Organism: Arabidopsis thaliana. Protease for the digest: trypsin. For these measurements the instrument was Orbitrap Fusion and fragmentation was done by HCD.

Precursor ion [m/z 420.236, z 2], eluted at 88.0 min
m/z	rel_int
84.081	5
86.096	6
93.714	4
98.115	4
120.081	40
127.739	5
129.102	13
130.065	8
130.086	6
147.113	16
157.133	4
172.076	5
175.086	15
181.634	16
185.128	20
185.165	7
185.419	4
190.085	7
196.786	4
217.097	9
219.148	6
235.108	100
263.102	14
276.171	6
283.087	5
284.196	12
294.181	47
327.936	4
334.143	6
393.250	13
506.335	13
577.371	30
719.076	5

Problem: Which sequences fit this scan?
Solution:
  DFALVFK	99%

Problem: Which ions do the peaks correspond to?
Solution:
84.081 immonium K-17
86.096 immonium L/I
120.081 immonium F
129.102 y1-18
130.086 y1-17
147.113 y1
157.133 int. AL-28
185.128 int. AL
235.108 a2
263.102 b2
276.171 y2-18
284.196 int. ALV
294.181 y2
334.143 b3
393.250 y3
506.335 y4
577.371 y5

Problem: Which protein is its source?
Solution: Pentatricopeptide repeat-containing protein At1g74850, chloroplastic (PTAC2, Q9S7Q2), residues 107 to 113; the same sequence is also encoded elsewhere (other genes: 1).

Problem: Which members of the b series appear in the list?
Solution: b2 and b3.